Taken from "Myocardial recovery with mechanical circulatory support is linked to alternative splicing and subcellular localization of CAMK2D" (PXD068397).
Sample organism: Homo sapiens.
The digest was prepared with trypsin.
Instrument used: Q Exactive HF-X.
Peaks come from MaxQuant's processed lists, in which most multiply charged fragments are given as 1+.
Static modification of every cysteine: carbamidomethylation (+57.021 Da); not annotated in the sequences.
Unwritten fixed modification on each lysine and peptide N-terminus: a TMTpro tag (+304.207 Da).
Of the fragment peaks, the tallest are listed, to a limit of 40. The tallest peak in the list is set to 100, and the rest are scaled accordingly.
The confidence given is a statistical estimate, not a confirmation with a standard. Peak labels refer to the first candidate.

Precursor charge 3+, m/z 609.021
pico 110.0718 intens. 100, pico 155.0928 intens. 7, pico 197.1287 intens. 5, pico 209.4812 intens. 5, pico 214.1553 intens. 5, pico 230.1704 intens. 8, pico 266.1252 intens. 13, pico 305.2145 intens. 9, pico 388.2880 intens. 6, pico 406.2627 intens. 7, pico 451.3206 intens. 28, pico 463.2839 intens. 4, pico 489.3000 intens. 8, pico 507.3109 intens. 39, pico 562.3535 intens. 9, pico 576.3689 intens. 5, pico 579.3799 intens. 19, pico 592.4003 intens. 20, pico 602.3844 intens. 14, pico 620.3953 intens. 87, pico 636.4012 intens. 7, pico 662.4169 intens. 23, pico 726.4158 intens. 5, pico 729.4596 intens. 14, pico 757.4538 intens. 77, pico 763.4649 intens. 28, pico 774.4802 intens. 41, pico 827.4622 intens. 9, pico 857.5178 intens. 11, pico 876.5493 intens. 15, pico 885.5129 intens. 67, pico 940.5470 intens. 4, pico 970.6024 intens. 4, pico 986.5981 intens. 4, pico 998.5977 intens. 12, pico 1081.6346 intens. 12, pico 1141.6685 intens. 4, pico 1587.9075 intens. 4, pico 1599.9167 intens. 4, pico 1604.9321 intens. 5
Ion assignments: {"110.0718": "Imm-H", "266.1252": "int HQ", "305.2145": "intact tag", "406.2627": "b(1)", "451.3206": "y(1)", "489.3000": "b(2)-H2O", "507.3109": "b(2)", "562.3535": "y(2)-NH3", "579.3799": "y(2)", "592.4003": "a(3)", "602.3844": "b(3)-H2O", "620.3953": "b(3)", "662.4169": "y(3)-CH4SO", "726.4158": "y(3)", "729.4596": "a(4)", "757.4538": "b(4)", "763.4649": "y(4)-CH4SO", "827.4622": "y(4)", "857.5178": "a(5)", "876.5493": "y(5)-CH4SO", "885.5129": "b(5)", "940.5470": "y(5)", "970.6024": "a(6)", "998.5977": "b(6)", "1081.6346": "b(7)-H2O", "1141.6685": "y(7)-CH4SO"}
Top candidate: TTIHQLTM(+15.99)QK (confidence 0.99)
Mods: oxidation on M8
Explained intensity: 85%
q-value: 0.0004
Source protein: Desmoplakin (DSP, P15924)